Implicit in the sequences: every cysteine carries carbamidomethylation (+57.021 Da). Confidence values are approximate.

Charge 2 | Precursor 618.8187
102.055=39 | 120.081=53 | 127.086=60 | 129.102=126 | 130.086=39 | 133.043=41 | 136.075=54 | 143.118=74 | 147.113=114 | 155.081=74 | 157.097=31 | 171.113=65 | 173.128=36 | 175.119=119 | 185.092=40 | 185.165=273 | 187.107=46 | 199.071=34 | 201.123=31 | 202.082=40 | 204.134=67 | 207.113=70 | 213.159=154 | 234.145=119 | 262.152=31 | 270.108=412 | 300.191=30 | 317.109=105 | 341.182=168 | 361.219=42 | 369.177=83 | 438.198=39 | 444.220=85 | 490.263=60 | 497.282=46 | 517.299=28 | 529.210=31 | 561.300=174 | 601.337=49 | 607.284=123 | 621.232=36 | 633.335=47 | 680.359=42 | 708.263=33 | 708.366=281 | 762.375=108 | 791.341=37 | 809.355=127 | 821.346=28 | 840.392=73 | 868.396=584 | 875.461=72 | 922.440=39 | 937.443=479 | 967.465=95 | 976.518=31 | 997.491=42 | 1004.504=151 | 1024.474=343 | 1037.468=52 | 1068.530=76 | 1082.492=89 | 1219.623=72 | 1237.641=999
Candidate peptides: {"LVSPCYEAIGK": 0.99}
Modified residues: only the fixed ones | Calculated mass: 1235.6220 Da | Precursor mass error: +0.7 ppm | Cleavages seen: 7 of 10 | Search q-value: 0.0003 | Neutral mass: 1235.623 Da
Ion assignments:
ion	m/z
immonium E	102.055
y(1)-H2O	129.102
y(1)-NH3	130.086
immonium C(cam)	133.043
immonium Y	136.075
y(1)	147.113
a(2)	185.165
y(2)-NH3	187.107
y(2)	204.134
b(2)	213.159
b(3)	300.191
y(5)	517.299
internal PCYEA	621.232
y(6)	680.359
y(7)	840.392
y(8)	937.443
y(9)	1024.474

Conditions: The sample derives from Nicotiana benthamiana. Cleaved with trypsin. Fragment peaks have been charge-reduced to 1+ wherever their charge could be determined.